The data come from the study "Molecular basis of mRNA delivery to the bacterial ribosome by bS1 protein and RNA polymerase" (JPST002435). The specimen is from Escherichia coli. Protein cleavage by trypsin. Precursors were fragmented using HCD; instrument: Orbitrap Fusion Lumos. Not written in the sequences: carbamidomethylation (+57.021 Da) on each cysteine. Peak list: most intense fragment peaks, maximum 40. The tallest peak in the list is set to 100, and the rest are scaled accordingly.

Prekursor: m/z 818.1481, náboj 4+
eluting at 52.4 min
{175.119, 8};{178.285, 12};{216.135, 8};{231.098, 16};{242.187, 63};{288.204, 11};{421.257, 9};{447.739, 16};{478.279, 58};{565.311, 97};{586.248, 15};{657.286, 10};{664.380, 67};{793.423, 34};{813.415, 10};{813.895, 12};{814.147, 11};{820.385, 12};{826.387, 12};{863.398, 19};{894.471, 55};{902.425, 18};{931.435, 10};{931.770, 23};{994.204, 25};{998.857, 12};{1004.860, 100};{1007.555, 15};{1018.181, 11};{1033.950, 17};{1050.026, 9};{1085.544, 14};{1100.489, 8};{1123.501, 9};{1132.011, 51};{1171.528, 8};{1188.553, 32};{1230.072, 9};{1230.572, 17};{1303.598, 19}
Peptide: no peptide assigned
Measured neutral mass: 3268.563 Da